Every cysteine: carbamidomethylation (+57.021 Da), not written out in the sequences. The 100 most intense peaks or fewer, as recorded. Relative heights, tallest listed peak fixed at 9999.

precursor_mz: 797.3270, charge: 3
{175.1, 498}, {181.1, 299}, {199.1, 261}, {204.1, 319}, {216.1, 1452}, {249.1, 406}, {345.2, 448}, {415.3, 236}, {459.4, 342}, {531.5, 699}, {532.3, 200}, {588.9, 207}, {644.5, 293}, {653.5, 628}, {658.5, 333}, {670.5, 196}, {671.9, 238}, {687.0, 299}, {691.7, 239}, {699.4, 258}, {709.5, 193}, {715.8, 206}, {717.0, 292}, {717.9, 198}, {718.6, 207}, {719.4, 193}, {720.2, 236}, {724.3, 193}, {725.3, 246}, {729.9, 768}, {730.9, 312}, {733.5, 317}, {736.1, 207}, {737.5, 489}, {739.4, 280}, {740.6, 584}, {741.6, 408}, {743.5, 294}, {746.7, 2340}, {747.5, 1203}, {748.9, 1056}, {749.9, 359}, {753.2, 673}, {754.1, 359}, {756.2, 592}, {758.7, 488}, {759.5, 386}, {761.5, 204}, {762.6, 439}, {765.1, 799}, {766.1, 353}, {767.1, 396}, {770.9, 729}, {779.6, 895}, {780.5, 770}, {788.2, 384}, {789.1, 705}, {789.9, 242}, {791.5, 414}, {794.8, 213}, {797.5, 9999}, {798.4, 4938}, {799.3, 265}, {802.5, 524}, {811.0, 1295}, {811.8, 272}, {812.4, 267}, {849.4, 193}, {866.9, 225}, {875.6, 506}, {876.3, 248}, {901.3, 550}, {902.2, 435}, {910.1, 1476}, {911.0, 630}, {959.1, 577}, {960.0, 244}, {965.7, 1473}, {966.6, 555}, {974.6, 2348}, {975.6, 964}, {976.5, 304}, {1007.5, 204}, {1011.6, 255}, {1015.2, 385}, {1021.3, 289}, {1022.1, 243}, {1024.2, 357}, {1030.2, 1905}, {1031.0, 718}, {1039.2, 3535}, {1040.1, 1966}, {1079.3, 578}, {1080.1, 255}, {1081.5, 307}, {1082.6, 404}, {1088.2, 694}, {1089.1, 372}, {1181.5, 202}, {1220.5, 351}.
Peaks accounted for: 175.1 = y_1, 199.1 = b_2-NH3, 216.1 = b_2, 345.2 = b_3, 459.4 = y_3, 531.5 = y_9^2, 588.9 = y_10^2, 653.5 = y_11^2, 691.7 = b_12-H2O^2, 746.7 = y_13^2, 753.2 = b_6-NH3, 754.1 = b_6-NH3 M+1, 765.1 = prec-H3PO4^3, 791.5 = prec-H2O^3, 794.8 = b_14^2, 802.5 = y_6, 811.0 = y_14^2, 875.6 = y_15^2, 910.1 = y_16-H3PO4^2, 959.1 = y_16^2, 974.6 = y_17-H3PO4^2, 1030.2 = b_18^2, 1039.2 = y_18-H3PO4^2, 1088.2 = y_18^2
Best hit: SQEES[Phospho]EEGEEDATSEVDKRR
ID confidence: 0.98
Also possible: none
PTMs: phosphorylation on S5
Theoretical neutral mass: 2388.9555 Da
Share of listed intensity explained: 33%
Backbone bonds with an ion: 13 of 19
Protein's organism: Homo sapiens
Observed mass: 2388.959 Da
Order not shown by the fragments: S1-Q2, G8-E9, A12-S14, E15-D17

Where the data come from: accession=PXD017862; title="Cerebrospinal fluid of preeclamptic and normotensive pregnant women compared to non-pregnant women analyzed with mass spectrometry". The analysed material came from Homo sapiens. Experimental condition: material: cerebrospinal fluid. Proteins were proteolysed with trypsin. Instrument = Orbitrap Fusion Lumos; fragmentation = HCD. Fragment masses are of low resolution, good to about 0.5 m/z.